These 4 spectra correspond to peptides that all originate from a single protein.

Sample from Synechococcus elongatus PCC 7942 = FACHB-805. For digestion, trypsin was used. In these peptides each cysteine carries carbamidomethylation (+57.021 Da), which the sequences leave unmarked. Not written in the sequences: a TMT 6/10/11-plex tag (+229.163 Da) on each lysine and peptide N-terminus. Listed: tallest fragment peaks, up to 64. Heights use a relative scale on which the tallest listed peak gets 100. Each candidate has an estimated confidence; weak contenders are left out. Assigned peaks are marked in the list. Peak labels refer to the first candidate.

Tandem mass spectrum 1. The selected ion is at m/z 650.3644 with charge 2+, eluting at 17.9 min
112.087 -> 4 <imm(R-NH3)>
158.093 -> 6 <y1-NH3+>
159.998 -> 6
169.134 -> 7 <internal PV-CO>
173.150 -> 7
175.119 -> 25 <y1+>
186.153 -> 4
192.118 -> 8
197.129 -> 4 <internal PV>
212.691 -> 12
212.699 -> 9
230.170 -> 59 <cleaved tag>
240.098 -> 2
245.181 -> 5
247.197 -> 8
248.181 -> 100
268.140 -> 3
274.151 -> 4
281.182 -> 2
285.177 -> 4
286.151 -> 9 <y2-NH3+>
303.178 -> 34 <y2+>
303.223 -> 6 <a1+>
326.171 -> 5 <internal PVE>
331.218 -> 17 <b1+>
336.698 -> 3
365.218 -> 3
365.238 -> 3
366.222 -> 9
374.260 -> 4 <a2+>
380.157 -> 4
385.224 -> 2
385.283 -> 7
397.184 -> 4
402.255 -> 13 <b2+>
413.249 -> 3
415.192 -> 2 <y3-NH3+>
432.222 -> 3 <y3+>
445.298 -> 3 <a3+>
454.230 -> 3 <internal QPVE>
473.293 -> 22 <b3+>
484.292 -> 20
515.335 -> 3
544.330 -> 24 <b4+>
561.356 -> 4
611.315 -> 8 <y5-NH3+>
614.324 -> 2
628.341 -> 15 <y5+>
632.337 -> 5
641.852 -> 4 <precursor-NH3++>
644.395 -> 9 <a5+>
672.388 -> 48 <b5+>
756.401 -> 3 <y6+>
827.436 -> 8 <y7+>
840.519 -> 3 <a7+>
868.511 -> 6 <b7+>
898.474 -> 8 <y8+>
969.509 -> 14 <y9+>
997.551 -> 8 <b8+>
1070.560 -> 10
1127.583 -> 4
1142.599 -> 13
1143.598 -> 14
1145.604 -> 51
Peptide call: TAAAQPVEQR - very strong, 99%

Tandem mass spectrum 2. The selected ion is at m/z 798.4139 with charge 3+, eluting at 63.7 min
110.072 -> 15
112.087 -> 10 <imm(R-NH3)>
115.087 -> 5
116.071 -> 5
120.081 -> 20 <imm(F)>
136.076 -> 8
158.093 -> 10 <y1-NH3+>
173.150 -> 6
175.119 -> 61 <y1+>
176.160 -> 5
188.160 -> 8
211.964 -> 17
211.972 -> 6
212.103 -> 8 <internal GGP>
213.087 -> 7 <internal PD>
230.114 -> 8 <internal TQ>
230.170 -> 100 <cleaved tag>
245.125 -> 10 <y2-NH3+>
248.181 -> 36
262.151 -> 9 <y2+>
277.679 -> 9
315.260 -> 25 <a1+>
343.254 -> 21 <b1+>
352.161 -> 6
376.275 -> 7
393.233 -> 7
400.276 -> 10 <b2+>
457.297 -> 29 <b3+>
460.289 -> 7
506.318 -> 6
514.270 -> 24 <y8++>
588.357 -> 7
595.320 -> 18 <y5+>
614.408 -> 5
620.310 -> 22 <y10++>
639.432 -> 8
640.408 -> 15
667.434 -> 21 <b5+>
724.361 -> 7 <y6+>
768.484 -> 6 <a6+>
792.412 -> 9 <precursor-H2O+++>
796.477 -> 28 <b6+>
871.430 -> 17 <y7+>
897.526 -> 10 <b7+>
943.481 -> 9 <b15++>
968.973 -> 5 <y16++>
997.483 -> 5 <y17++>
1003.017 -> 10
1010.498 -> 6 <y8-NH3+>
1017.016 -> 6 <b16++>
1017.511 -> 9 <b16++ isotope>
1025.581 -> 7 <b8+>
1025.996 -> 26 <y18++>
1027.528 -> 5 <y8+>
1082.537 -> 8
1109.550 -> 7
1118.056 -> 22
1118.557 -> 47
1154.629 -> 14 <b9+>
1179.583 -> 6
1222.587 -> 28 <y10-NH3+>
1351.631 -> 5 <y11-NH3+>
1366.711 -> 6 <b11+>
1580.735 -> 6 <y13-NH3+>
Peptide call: IGGPLETQEPDRFESFVSR - very strong, 99%

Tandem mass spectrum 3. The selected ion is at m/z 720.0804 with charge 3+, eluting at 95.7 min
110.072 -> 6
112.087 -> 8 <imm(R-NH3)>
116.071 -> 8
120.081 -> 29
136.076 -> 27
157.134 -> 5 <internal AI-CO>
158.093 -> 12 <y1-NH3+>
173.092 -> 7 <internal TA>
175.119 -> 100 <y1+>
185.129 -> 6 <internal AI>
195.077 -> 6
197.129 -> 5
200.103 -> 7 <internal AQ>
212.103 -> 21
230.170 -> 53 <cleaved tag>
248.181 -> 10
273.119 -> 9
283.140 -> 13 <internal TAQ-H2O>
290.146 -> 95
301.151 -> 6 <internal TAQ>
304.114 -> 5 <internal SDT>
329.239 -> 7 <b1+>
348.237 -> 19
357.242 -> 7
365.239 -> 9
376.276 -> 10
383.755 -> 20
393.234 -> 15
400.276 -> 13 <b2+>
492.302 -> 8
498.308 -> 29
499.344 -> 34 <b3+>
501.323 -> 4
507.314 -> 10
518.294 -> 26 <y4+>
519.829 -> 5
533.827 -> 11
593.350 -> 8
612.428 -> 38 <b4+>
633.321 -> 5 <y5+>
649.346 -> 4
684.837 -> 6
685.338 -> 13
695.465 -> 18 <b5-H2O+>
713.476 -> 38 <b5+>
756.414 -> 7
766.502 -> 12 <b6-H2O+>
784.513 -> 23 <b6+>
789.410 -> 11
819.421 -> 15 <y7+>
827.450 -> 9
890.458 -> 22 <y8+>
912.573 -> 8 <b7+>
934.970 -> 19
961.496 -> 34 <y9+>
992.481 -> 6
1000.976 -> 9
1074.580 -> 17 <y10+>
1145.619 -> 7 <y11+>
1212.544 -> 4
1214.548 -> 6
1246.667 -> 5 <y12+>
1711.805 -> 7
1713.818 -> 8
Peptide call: VAVLTAQTAIAAVSDTLER - very strong, 99%

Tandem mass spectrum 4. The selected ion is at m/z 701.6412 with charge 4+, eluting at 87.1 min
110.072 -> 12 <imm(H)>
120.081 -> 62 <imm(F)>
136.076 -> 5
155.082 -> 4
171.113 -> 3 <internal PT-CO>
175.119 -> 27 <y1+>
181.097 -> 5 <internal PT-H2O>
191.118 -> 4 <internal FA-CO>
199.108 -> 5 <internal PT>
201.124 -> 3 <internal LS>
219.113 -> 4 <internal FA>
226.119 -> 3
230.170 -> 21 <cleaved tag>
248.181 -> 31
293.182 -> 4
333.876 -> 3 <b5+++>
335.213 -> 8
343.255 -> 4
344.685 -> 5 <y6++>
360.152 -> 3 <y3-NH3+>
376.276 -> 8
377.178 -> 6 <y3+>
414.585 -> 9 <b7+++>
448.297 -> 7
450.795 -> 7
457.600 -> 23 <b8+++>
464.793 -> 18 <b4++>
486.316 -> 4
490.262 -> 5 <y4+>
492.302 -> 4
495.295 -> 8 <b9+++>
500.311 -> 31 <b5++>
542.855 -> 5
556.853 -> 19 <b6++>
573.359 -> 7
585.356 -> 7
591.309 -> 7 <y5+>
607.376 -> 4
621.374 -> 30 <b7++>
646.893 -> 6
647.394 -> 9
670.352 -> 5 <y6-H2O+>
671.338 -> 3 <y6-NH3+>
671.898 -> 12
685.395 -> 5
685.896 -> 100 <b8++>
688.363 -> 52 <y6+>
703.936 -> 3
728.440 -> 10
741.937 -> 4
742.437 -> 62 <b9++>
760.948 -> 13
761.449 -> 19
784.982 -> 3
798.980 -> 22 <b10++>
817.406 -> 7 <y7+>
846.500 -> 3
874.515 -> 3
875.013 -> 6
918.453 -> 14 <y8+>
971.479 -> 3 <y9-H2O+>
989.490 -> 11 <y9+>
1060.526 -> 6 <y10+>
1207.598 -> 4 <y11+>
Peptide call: KGFHAIEELLFAATEPTLSDR - very strong, 99%

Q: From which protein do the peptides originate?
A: Iron-regulated protein A (irpA, P12608).

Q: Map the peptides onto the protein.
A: TAAAQPVEQR (135-144), KGFHAIEELLFAATEPTLSDR (149-169), IGGPLETQEPDRFESFVSR (239-257), VAVLTAQTAIAAVSDTLER (331-349).

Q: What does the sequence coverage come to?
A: The peptides include 69 of the 356 residues of the protein (19%).